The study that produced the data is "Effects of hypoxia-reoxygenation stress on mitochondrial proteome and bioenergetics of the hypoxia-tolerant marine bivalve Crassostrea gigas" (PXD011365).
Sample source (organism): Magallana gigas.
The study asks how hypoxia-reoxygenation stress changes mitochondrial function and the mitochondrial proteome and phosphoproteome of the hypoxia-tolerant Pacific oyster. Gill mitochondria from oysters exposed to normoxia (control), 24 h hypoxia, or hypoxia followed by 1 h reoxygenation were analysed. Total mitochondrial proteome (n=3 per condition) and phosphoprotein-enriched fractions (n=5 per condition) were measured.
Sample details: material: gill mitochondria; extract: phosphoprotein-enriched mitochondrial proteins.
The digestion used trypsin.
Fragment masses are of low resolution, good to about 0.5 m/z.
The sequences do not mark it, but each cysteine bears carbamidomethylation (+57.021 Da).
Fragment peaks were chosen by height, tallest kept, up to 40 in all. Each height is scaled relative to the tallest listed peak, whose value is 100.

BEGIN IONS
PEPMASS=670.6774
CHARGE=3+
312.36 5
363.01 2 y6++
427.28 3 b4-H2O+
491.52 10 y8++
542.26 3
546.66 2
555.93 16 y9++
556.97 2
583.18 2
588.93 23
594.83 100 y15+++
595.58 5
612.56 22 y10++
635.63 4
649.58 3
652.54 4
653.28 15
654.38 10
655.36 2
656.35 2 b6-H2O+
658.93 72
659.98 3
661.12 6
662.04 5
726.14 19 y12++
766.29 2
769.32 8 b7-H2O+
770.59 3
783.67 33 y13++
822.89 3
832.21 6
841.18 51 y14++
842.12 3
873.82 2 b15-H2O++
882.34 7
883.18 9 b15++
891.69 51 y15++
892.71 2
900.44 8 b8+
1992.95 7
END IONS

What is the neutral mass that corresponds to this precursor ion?
2009.010 Da; that is (m/z − 1.00728) times 3.

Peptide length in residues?
Peptide length = 17 residues.

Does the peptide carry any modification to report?
No, there is none to report.

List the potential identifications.
* EVTDDNLLEAWHEVLVK [almost certain]

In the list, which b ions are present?
b8 and b15.